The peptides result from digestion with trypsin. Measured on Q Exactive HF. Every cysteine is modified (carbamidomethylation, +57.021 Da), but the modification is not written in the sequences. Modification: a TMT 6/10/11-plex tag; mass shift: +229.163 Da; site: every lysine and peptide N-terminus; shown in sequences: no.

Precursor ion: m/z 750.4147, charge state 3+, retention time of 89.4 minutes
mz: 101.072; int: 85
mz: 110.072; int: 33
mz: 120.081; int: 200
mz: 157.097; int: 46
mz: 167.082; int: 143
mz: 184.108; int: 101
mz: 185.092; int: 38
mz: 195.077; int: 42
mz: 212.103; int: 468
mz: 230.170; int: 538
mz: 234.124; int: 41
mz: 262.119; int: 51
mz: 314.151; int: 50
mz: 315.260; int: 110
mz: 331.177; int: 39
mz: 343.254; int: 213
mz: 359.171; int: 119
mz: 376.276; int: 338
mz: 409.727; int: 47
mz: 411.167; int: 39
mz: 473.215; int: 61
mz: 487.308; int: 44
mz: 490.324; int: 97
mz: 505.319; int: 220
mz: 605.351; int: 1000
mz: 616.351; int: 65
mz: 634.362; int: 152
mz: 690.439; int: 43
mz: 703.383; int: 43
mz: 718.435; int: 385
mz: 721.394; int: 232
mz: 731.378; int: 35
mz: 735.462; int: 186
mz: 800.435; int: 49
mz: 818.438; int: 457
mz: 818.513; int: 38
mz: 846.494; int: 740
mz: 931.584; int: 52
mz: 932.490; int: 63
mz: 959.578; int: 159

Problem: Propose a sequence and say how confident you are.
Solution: IFDLQLPNFNPSEEK (very high, 99%)

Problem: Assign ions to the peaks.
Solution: [(101.072, "immonium Q"), (120.081, "immonium F"), (157.097, "internal-PS-CO"), (167.082, "internal-PS-H2O"), (184.108, "internal-PN-CO"), (185.092, "internal-PS"), (212.103, "internal-PN"), (230.170, "tag ion"), (234.124, "internal-NF-CO"), (262.119, "internal-NF"), (315.260, "a1"), (343.254, "b1"), (359.171, "internal-PNF"), (376.276, "y1"), (409.727, "y5(2+)"), (473.215, "internal-PNFN"), (487.308, "y2-H2O"), (490.324, "b2"), (505.319, "y2"), (605.351, "b3"), (616.351, "y3-H2O"), (634.362, "y3"), (690.439, "a4"), (703.383, "y4-H2O"), (718.435, "b4"), (721.394, "y4"), (800.435, "y5-H2O"), (846.494, "b5"), (931.584, "a6"), (932.490, "y6"), (959.578, "b6")]